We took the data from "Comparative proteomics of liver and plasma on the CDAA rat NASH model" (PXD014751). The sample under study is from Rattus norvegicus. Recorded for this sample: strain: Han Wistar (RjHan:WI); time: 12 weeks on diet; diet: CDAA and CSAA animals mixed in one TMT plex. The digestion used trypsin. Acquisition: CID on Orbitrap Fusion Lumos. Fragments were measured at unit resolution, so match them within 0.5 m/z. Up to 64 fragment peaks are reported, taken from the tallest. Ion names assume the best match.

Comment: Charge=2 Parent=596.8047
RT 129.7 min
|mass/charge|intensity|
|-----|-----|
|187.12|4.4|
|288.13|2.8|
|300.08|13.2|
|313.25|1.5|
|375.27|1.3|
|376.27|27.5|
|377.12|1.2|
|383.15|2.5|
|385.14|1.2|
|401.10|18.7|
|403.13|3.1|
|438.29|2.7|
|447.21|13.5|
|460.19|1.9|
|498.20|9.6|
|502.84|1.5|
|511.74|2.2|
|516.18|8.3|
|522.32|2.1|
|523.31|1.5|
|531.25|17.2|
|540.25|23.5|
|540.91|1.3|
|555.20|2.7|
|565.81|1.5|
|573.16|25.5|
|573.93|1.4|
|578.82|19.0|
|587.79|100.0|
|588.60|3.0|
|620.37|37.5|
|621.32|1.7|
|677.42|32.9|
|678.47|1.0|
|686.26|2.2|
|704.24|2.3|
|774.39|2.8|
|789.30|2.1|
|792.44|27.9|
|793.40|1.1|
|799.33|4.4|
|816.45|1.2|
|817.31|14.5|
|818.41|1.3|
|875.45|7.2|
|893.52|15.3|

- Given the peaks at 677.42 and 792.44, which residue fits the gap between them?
  The gap amounts to 115.02; the matching residue is aspartate (D) at residue mass 115.03.

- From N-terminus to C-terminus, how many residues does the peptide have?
  9 amino acid residues.

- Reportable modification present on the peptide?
  Yes. Modification(s): acetylation on the N-terminus and a TMT 6/10/11-plex tag on K9.

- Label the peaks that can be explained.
  376.27 y1 +K(+229.16), 620.37 y3 +PF, 677.42 y4 +G, 792.44 y5 +D, 893.52 y6 +T, 447.21 y6++, 511.74 y7++ +E, 540.25 y8++ +G, 300.08 b3 +(+42.01)-AGE, 401.10 b4 +T, 516.18 b5 +D, 573.16 b6 +G, 817.31 b8 +PF, 774.39 y5-H2O, 875.45 y6-H2O, 438.29 y6-H2O++, 531.25 y8-H2O++, 383.15 b4-H2O, 498.20 b5-H2O, 555.20 b6-H2O, 799.33 b8-H2O, 789.30 a8, 587.79 precursor-H2O++, 377.12 y1 isotope, 621.32 y3 isotope, 678.47 y4 isotope, 793.40 y5 isotope, 818.41 b8 isotope

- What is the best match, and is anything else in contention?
  (+42.01)-AGETDGPFK(+229.16)
Confidence in the match: 99%
Alternatives: n/a

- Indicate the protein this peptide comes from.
  Mannose-P-dolichol utilization defect 1 protein (Mpdu1, A6HFS6), residues 2 to 10.

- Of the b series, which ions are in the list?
  b3, b4, b5, b6 and b8.